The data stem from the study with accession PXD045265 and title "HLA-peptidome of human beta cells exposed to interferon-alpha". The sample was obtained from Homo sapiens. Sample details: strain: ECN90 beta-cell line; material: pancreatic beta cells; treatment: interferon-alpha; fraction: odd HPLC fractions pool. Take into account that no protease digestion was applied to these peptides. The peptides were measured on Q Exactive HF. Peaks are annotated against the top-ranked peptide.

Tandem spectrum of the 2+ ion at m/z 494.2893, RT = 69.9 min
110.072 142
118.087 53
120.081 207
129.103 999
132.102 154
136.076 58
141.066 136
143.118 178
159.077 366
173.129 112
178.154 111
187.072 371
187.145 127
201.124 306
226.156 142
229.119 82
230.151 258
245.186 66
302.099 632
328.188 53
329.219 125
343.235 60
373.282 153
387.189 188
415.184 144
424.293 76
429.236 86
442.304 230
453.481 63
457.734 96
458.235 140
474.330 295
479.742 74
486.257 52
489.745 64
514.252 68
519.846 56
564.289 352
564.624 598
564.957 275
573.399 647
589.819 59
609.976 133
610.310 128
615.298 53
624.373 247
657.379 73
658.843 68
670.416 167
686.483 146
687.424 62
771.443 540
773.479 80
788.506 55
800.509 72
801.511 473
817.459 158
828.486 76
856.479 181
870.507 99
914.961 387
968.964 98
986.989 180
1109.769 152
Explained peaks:
573.399 → y5
302.099 → b3
801.511 → y7
187.072 → b2
159.077 → a2
474.330 → y4
442.304 → int IVTK
387.189 → a4
856.479 → b8
132.102 → y1
373.282 → y3
686.483 → y6
415.184 → b4
329.219 → int VTK
429.236 → int DIVT
828.486 → a8
514.252 → b5
245.186 → y2
343.235 → int TKL
328.188 → int DIV
615.298 → b6
486.257 → a5
Leading candidate: GEDIVTKLL
Posterior probability: 99%
Formula: C44H78N10O15 | Intensity explained: 38% | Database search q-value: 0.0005 | Precursor neutral mass: 986.564 Da